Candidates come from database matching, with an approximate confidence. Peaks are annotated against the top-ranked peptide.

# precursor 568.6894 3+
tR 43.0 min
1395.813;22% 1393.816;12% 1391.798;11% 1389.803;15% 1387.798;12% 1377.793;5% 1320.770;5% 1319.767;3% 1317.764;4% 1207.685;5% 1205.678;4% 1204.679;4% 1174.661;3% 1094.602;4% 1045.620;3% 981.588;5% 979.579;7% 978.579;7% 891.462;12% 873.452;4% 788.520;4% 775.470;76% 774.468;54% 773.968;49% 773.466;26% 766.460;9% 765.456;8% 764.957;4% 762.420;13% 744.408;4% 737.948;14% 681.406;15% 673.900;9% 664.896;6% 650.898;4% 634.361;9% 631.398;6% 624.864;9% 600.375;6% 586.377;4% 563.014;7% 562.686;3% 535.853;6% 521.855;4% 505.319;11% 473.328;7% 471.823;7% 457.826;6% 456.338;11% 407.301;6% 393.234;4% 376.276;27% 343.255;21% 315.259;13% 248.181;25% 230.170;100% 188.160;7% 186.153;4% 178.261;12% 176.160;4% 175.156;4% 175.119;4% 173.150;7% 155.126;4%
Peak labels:
tag ion 230.170
a1 315.259
b1 343.255
y1 376.276
b3 2+ 407.301
b2 456.338
b4 2+ 471.823
y2 505.319
b5 2+ 535.853
prec-H2O 3+ 562.686
prec-NH3 3+ 563.014
b6 2+ 600.375
y6 2+ 624.864
y3 634.361
b7 2+ 664.896
y7 2+ 681.406
y4-H2O 744.408
y4 762.420
y5-H2O 873.452
y5 891.462
Proposed peptides:
  [+229.1629]-LLK[+229.1629]EQEEK[+229.1629] 99%
Modifications: a TMT 6/10/11-plex tag on the N-terminus, a TMT 6/10/11-plex tag on K3 and a TMT 6/10/11-plex tag on K8
Monoisotopic mass: 1703.0438 Da
Share of listed intensity explained: 37%
Bonds covered: 7 of 7
Protein: RNA polymerase-associated protein CTR9 homolog (Ctr9, G3HYL1)
Order not shown by the fragments: none

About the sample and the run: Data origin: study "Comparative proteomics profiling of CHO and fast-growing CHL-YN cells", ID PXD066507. The specimen is from Cricetulus griseus. The proteins had been digested by trypsin. The instrument in this experiment was Orbitrap Fusion Lumos; ions were fragmented by HCD.